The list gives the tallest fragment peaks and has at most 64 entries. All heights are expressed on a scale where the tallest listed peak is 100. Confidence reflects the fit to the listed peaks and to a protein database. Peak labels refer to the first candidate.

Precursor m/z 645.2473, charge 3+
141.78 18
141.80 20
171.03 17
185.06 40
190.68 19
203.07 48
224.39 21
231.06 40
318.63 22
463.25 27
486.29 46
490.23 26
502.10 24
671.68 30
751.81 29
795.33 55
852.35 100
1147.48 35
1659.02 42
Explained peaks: 463.25 = y4; 852.35 = y15++; 231.06 = b2; 203.07 = a2
Proposed sequence: DDDSGDHDQNEENSTQK, 0.60
Neutral mass: 1932.720 Da

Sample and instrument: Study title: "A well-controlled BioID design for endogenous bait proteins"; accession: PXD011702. Species: Homo sapiens. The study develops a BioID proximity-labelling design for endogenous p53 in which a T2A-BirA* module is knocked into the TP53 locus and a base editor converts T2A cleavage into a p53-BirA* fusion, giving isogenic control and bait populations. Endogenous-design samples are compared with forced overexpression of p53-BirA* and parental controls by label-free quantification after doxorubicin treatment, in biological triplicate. Sample details: strain: HCT116; material: cells; treatment: doxorubicin and biotin; dose: doxorubicin 1 µM; biotin 50 µM; time: 24 h; medium: McCoy's 5A with dialyzed FBS; extract: streptavidin enrichment of biotinylated proteins. The protease used was trypsin. Recorded on Q Exactive. Where isotope peaks gave a fragment's charge, it was converted to its singly charged m/z.